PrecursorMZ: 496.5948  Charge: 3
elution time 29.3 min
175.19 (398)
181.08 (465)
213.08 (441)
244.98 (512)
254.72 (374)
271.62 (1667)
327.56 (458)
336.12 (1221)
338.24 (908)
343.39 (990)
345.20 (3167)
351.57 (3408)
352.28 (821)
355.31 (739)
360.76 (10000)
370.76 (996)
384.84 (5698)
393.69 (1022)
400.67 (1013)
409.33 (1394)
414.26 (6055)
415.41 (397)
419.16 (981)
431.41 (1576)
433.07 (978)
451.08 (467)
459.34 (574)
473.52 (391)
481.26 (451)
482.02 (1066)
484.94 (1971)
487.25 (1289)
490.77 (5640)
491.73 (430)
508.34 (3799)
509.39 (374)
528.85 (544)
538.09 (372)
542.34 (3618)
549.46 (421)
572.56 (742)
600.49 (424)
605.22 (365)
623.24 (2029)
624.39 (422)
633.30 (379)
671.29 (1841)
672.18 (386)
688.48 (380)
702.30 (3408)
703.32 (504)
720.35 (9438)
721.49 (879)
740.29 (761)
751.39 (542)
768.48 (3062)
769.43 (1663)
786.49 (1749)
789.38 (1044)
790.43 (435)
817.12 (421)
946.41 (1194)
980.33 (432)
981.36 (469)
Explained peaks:
360.76,y6++
720.35,y6
414.26,b2
384.84,b5++
508.34,y4
542.34,b3
345.20,y3
768.48,b5
623.24,y5
671.29,b4
271.62,b3++
769.43,b5 M+1
409.33,y7++
946.41,y8
482.02,b7-H2O++
400.67,y7-NH3++ or y7-H2O++
433.07,b6++
721.49,y6 M+1
751.39,b5-NH3
980.33,b7
624.39,y5 M+1
175.19,y1
415.41,b2 M+1
672.18,b4 M+1
509.39,y4 M+1
254.72,y4++
Leading candidate: (tmt)-LAQED(-h2o)PDYGLR - 0.90
Formula: C63[13C]4H103N16[15N]O21; Calculated monoisotopic mass: 1486.7619 Da; Backbone bonds with an ion: 8 of 10; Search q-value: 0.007; Organism: Mus musculus

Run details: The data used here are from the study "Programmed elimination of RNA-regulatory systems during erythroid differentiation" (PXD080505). Species listed for the study: Homo sapiens and Mus musculus. The study asks how the CTLH (GID) ubiquitin ligase complex, directed by YPEL5, eliminates RNA-regulatory proteins during late erythropoiesis. These runs are the 12 basic reversed-phase fractions of one TMT-multiplexed proteomics experiment on sorted blood reticulocytes, apparently comparing mice deficient in UBE2H or MAEA (CTLH pathway components) with controls. Digestion protease: trypsin. The fragmentation method was CID. Fragment masses are of low resolution, good to about 0.5 m/z.